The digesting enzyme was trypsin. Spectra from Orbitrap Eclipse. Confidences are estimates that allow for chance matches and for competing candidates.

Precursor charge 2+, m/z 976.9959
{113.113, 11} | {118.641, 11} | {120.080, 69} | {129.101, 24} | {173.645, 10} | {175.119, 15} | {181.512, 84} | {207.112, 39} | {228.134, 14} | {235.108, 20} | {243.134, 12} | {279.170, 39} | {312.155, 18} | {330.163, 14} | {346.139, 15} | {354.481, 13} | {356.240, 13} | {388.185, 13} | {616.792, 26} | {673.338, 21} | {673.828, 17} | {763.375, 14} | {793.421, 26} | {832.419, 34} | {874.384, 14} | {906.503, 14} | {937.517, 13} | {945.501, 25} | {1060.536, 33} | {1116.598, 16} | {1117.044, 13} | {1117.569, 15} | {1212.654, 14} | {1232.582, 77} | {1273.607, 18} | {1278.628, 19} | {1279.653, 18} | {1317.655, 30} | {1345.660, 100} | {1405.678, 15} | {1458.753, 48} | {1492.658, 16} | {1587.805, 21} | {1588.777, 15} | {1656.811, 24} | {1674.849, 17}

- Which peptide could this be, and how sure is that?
  KTEPATGFIDGDLIESFL (confidence 0.99)

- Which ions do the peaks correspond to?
  279.170: y2+
832.419: b8+
945.501: b9+
1060.536: b10+
1117.569: b11+
1232.582: b12+
616.792: b12++
1345.660: b13+
673.338: b13++
1458.753: b14+
1587.805: b15+
1674.849: b16+
1656.811: b16-H2O+
207.112: SF-CO internal
235.108: SF internal
243.134: IE internal
120.080: immonium F